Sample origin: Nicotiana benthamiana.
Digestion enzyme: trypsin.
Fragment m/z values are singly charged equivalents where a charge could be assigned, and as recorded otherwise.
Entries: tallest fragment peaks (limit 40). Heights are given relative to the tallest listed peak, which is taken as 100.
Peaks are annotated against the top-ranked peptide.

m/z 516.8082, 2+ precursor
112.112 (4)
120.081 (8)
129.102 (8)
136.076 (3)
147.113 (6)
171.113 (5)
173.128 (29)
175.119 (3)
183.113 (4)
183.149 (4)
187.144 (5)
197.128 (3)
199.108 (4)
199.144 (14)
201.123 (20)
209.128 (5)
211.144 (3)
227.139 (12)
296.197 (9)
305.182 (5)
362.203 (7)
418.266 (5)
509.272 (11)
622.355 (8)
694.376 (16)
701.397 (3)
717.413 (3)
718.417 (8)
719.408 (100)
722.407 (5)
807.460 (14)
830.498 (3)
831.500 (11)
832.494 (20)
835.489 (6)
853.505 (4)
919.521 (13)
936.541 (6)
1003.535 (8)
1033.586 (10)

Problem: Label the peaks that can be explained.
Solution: 120.081 is Imm-F | 129.102 is y(1)-H2O | 147.113 is y(1) | 173.128 is a(2) | 183.113 is b(2)-H2O | 183.149 is LP-CO internal | 201.123 is b(2) | 211.144 is LP internal | 296.197 is b(3)-H2O | 362.203 is y(4) | 509.272 is y(5) | 622.355 is y(6) | 701.397 is y(7)-H2O | 719.408 is y(7) | 832.494 is y(8) | 919.521 is y(9)

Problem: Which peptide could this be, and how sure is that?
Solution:
1. LSLPLFTGGK [0.99]

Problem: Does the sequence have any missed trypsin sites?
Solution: It has none.

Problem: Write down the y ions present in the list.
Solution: y1, y4, y5, y6, y7, y8 and y9.

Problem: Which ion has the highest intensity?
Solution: m/z 719.408: y(7), the last 7 residues (PLFTGGK), charge 1+.